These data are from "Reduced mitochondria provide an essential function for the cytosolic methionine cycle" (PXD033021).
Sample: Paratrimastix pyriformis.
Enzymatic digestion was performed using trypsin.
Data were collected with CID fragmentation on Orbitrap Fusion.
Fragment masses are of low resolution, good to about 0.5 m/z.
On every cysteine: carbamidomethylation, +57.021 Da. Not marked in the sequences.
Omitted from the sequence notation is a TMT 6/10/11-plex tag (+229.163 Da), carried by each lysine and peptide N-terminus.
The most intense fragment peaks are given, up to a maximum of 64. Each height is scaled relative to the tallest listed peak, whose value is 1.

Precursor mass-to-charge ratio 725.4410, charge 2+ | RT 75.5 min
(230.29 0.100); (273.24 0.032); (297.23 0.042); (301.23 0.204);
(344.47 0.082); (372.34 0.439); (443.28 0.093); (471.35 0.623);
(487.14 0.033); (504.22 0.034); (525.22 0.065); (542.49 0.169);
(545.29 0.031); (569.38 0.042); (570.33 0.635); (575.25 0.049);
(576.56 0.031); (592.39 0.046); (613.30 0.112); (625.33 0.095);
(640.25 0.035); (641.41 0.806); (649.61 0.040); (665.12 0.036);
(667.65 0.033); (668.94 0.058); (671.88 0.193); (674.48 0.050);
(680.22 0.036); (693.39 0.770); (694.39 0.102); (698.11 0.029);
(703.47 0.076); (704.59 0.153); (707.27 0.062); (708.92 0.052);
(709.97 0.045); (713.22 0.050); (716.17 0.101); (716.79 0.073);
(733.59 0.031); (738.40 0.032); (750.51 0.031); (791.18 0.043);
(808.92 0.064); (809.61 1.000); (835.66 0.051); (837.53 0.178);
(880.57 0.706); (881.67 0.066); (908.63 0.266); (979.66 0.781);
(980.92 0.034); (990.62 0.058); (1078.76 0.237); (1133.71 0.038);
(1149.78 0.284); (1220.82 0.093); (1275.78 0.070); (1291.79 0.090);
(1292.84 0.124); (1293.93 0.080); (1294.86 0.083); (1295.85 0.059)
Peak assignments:
613.30  y6
809.61  y8 +PV
880.57  y9 +A
979.66  y10 +V
1078.76  y11 +V
1149.78  y12 +A
301.23  b1 +A
372.34  b2 +A
471.35  b3 +V
570.33  b4 +V
641.41  b5 +A
738.40  b6 +P
837.53  b7 +V
908.63  b8 +A
1133.71  b10 +PQ
1275.78  b12 +AA
273.24  a1
344.47  a2
443.28  a3
542.49  y5 or a4
881.67  y9 isotope
Candidates, best first:
- AAVVAPVAPQAAR, 99%
PTMs: only the fixed ones | Molecular formula: C62[13C]4H113N18[15N]O17 | Calculated mass: 1448.8666 Da | Precursor mass error: +0.6 ppm | Protein's organism: Paratrimastix pyriformis | Measured neutral mass: 1448.867 Da